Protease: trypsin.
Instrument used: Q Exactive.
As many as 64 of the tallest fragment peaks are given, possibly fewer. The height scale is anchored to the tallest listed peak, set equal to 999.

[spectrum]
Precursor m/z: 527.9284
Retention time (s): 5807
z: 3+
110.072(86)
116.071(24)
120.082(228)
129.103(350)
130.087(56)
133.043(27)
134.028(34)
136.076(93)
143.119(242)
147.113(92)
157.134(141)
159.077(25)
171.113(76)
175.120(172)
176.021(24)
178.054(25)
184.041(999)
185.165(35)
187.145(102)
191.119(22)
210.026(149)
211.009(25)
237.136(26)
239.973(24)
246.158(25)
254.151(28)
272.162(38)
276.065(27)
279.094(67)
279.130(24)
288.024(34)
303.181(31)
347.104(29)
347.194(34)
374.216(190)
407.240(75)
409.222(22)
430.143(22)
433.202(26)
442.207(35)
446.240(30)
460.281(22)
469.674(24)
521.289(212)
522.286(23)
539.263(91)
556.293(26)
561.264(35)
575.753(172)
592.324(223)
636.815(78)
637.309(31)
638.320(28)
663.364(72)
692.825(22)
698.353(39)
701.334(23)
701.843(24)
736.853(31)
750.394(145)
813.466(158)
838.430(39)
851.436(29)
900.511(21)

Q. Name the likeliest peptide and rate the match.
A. GLTIC[+57.0215]DATSAAFAQR (prob. 99%)

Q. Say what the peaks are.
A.
120.082,imm(F)
133.043,imm(C(cam))
143.119,a2
171.113,b2
175.120,y1
254.151,b3-H2O
272.162,b3
303.181,y2
347.104,int(C[+57.0215]DA)
374.216,y3
521.289,y4
592.324,y5
663.364,y6
750.394,y7
851.436,y8

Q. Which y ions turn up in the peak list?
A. y1, y2, y3, y4, y5, y6, y7 and y8.

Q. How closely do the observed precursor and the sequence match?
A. theoretical_mz=527.9278; error=+1.1 ppm.

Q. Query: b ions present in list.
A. b2 and b3.

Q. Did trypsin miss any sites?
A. It has none.